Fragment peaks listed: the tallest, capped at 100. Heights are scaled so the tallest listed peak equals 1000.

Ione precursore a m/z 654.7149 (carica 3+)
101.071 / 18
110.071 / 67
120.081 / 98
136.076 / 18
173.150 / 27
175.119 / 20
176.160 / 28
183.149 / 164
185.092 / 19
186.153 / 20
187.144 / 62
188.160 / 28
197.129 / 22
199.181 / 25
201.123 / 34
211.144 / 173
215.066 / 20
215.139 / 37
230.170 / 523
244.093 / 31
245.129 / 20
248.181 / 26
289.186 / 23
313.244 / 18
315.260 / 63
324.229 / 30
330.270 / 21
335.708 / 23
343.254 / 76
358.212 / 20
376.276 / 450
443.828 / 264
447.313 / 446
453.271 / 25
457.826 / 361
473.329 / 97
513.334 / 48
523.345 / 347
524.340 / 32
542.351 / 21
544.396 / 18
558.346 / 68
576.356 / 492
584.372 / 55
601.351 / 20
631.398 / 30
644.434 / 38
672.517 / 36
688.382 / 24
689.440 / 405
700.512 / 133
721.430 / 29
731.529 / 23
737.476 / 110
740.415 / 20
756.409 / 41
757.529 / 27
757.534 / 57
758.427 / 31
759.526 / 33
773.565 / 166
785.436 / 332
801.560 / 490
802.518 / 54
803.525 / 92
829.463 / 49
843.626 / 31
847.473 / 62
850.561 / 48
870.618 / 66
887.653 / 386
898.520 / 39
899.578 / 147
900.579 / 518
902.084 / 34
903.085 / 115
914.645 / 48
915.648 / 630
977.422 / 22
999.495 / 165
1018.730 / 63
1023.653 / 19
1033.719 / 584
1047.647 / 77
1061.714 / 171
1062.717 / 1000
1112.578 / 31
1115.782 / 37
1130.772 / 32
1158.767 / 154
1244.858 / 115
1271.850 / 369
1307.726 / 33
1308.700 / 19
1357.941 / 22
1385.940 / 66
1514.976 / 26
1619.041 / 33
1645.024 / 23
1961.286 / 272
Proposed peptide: [Acetyl]-GDPSK[TMT6plex]QDILTIFK[TMT6plex]
Confidence in the match: 90%
Formula: C84[13C]8H150N18[15N]2O26
Explained intensity: 15%
Bonds covered: 7 of 12
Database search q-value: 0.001
Protein's organism: Homo sapiens
Marked peaks:
101.071 imm Q
120.081 imm F
215.066 b2+
230.170 intact tag
376.276 y1+
523.345 y2+
737.476 y4+
756.409 b5+
850.561 y5+
999.495 b7+
1112.578 b8+
1308.700 b10-H2O+

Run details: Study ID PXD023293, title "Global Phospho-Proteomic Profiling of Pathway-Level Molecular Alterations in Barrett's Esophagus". The sample is from Homo sapiens. Recorded for this sample: material: esophageal biopsy; multiplexed: Barrett's esophagus, paired adjacent normal and non-Barrett's control biopsies. Proteolysis was carried out with trypsin. Instrument: Q Exactive HF-X. Note that fragments of known charge are reported as if singly charged.